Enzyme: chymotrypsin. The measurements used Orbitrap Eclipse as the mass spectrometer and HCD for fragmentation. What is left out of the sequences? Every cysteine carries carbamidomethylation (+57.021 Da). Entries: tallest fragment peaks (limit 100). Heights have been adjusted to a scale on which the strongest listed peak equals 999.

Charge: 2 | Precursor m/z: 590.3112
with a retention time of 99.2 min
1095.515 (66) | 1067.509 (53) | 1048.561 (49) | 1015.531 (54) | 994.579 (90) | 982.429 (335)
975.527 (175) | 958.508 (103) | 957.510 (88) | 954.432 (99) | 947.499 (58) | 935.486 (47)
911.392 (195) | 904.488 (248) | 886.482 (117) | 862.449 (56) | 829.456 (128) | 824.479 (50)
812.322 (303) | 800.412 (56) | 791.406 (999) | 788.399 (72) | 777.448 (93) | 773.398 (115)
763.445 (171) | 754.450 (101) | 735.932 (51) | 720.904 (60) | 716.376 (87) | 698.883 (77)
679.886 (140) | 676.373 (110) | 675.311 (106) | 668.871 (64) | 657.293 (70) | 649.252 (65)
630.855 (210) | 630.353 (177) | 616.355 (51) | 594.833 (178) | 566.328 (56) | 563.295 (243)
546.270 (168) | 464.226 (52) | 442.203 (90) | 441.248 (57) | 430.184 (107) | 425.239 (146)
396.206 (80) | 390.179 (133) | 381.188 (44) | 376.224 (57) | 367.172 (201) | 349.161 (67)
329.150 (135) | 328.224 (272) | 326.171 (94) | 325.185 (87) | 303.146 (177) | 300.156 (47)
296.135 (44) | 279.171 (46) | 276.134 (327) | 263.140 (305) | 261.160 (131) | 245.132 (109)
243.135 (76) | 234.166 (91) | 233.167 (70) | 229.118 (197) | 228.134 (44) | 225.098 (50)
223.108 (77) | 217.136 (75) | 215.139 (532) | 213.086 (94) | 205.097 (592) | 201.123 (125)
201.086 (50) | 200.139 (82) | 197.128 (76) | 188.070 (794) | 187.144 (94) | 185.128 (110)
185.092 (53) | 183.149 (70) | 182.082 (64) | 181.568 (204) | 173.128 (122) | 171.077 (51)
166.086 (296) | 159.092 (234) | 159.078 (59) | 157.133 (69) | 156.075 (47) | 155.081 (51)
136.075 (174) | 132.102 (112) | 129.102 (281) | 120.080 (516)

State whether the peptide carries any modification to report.
Nope.

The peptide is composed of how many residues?
The peptide is 11 residues long.

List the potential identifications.
1. GHTAPVLDIAW | 99%

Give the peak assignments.
  791.41 b8
  205.10 y1
  276.13 y2
  904.49 b9
  563.30 b6
  159.09 W immonium
  367.17 b4
  975.53 b10
  425.24 internal PVLD
  886.48 b9-H2O
  773.40 b8-H2O
  676.37 b7
  958.51 b10-H2O M+1
  957.51 b10-H2O
  396.21 b8^2
  349.16 b4-H2O
  464.23 b5
  300.16 internal DIA
  296.14 b3

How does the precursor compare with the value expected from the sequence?
The calculated m/z comes out at 590.3115, for an error of -0.5 ppm.

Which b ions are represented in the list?
b3, b4, b5, b6, b7, b8, b9 and b10.

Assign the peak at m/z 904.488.
m/z 904.488 is assigned as b9, that is, the first 9 residues (GHTAPVLDI), charge 1+.